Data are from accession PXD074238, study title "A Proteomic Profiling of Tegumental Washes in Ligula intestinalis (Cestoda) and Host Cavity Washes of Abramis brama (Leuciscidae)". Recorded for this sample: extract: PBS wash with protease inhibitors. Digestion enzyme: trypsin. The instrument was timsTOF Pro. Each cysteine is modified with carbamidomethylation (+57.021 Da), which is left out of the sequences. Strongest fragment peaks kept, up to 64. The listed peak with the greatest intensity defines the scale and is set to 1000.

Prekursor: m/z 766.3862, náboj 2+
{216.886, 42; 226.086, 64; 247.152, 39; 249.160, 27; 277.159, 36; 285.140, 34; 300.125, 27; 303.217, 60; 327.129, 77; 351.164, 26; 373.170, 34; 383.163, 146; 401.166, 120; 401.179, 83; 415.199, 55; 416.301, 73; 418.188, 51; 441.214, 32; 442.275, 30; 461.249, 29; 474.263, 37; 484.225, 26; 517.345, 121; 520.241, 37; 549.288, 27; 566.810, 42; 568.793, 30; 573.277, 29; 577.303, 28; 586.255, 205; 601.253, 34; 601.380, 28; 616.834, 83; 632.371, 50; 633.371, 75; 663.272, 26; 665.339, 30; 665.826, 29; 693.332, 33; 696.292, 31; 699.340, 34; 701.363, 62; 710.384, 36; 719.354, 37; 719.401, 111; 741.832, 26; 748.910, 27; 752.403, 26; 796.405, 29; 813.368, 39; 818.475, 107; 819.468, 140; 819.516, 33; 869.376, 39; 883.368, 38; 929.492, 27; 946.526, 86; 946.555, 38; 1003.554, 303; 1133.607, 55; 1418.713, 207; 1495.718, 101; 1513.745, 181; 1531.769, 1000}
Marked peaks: 303.22 [y2] | 416.30 [y3] | 517.35 [y4] | 632.37 [y5] | 719.40 [y6] | 818.48 [y7] | 946.53 [y8] | 1003.55 [y9] | 616.83 [y11++] | 1418.71 [y13] | 401.17 [b4] | 586.26 [b6] | 813.37 [b8] | 929.49 [y8-NH3] | 665.34 [y12-H2O++] | 665.83 [y12-NH3++] | 701.36 [y13-NH3++] | 383.16 [b4-H2O] | 696.29 [b7-H2O] | 883.37 [b9-NH3] | 373.17 [a4] | 1531.77 [parent]
Top hit: (+42.01)-AADTQGQVSDTLKR, probability 0.99
Modified residues: acetylation on the N-terminus
Precursor mass error: -3.9 ppm
Backbone bonds with an ion: 11 of 13
Neutral mass: 1530.758 Da
Stretches of unproven order: A2-D3, K13-R14